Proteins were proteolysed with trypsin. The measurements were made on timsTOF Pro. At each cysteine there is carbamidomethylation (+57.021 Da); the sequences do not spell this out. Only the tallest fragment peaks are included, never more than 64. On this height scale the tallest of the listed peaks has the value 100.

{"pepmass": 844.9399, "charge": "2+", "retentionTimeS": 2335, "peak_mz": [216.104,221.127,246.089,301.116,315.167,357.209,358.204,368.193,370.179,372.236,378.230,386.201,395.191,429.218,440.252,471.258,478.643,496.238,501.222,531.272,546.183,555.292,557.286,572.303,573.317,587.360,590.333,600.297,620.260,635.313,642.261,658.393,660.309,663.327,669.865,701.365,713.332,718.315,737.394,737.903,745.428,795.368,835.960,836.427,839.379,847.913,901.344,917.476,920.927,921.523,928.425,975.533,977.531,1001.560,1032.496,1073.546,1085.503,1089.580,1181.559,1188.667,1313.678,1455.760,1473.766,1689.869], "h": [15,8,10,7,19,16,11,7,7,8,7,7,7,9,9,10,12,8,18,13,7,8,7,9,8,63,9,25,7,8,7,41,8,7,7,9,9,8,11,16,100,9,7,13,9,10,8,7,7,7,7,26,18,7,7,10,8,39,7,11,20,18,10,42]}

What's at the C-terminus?
K (lysine).

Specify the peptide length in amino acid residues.
Residue count: 16.

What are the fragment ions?
587.360 y5+, 658.393 y6+, 745.428 y7+, 975.533 y9+, 1089.580 y10+, 1188.667 y11+, 1473.766 y14+, 737.394 y14++, 315.167 b3+, 386.201 b4+, 501.222 b5+, 600.297 b6+, 1455.760 y14-H2O+, 368.193 b4-H2O+, 1085.503 b11-NH3+, 1181.559 b12-H2O+, 572.303 a6+, 836.427 precursor-NH3++, 246.089 int(NM)

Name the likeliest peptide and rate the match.
SQVADVNMVSAPIMVK
ID confidence: 0.99
Other candidates: none in contention

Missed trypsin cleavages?
Zero missed sites.

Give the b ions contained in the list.
b3, b4, b5 and b6.